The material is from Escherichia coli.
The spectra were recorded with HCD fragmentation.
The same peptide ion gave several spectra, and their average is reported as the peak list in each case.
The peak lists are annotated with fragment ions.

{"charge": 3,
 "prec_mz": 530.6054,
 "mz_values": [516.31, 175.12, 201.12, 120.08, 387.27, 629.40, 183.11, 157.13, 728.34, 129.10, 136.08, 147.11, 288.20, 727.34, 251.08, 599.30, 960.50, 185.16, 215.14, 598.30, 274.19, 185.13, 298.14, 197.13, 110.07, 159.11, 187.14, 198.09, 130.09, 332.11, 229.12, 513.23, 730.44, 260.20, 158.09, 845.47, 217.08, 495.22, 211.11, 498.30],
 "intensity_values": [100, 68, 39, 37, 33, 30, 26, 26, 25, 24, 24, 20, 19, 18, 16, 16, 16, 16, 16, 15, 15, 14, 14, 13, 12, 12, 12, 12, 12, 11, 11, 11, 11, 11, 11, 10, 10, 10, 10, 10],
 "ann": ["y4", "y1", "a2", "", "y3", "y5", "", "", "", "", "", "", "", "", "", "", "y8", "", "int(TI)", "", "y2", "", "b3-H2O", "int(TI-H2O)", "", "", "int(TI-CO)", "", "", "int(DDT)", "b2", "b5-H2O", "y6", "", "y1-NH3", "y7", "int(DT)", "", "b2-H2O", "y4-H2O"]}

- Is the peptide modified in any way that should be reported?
  No, none to report.

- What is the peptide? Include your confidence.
  1) EVSQSVDDTIELVR | 99%

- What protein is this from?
  Transcriptional repressor FrmR (frmR, P0AAP3), residues 74 to 87.

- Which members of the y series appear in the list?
  y1, y2, y3, y4, y5, y6, y7 and y8.

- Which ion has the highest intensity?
  Peak m/z 516.31 -> y4: the last 4 residues (ELVR), charge 1+.

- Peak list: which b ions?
  b2.